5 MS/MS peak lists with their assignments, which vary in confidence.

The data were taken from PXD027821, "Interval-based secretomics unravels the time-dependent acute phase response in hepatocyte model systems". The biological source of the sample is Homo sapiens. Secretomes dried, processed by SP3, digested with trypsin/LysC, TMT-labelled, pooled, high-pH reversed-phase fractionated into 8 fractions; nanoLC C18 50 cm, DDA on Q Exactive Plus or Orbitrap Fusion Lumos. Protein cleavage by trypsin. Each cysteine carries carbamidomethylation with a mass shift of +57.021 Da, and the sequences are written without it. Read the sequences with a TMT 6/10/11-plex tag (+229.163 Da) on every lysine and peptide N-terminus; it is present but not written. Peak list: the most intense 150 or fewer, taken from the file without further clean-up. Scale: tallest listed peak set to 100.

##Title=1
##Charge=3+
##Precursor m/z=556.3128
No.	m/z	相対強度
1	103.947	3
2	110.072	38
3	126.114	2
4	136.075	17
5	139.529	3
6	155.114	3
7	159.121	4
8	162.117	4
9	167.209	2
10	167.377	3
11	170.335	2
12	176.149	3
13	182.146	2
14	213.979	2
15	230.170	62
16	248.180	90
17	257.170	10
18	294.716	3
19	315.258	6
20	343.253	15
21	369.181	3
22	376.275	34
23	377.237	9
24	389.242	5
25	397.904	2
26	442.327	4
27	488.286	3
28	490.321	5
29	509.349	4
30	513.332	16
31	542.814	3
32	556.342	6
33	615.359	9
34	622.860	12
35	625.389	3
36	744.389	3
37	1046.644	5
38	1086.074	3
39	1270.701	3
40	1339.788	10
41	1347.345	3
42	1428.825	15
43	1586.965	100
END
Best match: unknown

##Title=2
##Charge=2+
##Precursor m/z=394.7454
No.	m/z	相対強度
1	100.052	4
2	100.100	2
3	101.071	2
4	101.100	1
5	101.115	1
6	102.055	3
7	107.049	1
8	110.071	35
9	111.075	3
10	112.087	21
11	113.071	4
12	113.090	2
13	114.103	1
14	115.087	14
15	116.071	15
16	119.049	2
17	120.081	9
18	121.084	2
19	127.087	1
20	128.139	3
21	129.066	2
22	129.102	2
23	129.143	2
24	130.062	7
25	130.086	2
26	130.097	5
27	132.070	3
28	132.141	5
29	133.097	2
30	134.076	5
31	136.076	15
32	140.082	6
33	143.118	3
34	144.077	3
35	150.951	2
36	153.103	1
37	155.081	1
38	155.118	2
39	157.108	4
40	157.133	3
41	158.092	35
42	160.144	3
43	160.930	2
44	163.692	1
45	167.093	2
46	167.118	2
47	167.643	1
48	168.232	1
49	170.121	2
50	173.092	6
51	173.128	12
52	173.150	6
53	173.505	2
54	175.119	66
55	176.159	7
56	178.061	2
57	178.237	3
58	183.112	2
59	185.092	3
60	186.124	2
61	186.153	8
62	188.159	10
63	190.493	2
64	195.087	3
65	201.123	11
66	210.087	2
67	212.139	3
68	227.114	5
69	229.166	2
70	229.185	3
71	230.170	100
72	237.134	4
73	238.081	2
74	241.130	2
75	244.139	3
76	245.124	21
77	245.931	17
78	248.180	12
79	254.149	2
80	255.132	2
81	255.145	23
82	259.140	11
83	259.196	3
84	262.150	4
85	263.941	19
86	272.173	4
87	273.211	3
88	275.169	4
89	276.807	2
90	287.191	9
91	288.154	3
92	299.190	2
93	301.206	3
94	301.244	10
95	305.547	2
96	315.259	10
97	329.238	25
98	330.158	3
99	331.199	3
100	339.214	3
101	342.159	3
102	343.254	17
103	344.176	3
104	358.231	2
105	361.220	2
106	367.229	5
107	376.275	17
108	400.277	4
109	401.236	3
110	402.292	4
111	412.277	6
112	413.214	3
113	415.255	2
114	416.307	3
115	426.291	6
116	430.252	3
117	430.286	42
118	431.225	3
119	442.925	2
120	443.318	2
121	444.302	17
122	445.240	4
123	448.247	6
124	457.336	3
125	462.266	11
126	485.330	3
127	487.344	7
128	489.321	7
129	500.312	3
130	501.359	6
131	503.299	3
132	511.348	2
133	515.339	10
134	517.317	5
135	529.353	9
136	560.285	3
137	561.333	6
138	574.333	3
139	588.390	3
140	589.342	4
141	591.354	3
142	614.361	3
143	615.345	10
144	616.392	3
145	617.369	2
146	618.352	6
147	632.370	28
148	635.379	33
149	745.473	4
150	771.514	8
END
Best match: unknown

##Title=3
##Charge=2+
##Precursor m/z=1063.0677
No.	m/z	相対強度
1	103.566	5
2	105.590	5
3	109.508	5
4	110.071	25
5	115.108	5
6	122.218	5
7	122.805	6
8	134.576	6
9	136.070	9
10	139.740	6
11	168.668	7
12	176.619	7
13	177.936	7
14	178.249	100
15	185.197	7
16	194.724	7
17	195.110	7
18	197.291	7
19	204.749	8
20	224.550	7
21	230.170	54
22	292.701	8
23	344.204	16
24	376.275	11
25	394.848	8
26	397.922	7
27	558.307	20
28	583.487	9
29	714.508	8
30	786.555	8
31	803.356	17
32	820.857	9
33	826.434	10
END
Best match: unknown

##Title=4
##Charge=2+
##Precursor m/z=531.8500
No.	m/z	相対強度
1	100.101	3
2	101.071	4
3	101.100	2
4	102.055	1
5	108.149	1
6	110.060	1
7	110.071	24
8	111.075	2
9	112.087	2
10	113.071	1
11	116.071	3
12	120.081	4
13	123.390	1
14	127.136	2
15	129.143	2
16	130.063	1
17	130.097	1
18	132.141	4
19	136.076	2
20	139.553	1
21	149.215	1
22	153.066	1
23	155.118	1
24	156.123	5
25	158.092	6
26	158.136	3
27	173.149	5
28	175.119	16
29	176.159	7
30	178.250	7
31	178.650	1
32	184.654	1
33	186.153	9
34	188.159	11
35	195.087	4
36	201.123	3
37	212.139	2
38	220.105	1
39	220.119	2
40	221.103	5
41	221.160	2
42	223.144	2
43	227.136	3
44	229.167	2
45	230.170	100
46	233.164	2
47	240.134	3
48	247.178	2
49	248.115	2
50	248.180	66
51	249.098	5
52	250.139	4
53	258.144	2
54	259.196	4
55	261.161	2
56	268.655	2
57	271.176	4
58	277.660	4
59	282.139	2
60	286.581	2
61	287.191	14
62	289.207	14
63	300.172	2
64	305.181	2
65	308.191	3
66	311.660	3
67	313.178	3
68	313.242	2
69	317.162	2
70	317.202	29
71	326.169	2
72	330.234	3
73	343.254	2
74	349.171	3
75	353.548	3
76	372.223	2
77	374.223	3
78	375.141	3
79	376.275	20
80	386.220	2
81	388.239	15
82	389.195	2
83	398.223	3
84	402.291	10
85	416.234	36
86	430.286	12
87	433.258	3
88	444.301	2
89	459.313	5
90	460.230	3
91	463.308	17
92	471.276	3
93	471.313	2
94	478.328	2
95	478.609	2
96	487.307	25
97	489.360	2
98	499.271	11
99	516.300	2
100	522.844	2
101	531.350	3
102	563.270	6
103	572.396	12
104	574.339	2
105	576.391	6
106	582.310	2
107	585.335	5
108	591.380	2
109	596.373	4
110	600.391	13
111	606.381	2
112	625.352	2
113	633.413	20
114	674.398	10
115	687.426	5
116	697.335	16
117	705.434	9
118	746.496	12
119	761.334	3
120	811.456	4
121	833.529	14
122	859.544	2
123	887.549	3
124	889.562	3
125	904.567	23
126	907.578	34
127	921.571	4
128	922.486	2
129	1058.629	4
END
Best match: none found

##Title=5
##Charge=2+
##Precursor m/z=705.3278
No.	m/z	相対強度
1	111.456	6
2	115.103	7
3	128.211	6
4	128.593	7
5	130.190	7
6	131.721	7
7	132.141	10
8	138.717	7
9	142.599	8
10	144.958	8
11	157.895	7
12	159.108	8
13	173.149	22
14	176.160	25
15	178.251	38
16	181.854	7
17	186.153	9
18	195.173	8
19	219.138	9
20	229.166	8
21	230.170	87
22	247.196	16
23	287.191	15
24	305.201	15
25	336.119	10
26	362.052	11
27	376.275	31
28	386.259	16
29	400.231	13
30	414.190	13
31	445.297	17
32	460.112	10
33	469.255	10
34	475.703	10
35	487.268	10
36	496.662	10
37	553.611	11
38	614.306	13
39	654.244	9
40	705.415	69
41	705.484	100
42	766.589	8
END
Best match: not identified